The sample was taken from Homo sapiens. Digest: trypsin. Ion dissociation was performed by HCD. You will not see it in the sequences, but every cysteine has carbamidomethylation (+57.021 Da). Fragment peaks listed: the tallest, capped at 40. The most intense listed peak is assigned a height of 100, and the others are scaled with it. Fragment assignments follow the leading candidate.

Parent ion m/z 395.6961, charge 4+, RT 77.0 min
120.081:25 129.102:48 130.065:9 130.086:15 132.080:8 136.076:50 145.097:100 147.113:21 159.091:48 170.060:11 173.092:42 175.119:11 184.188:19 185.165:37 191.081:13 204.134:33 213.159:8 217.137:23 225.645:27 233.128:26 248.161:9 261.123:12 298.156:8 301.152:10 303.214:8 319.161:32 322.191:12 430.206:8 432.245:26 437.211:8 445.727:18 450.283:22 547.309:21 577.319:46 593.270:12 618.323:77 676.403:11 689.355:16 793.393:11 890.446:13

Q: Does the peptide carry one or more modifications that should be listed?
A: No reportable modification.

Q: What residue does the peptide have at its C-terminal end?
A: Residue: lysine (K).

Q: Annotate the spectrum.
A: 120.081: immonium F, 129.102: y1-H2O, 130.086: y1-NH3, 136.076: immonium Y, 147.113: y1, 159.091: immonium W, 225.645: y3++, 233.128: a2, 261.123: b2, 303.214: y2, 430.206: internal WKD, 437.211: y7-NH3++, 445.727: y7++, 450.283: y3, 593.270: internal YWKD, 793.393: y6, 890.446: y7

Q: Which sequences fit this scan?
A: PYWKDPNNDFRK - 0.99

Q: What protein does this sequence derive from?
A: Thioredoxin domain-containing protein 17 (TXNDC17, Q9BRA2), residues 75 to 86.

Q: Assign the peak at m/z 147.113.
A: The signal at m/z 147.113 is annotated y1: the last residue (K), charge 1+.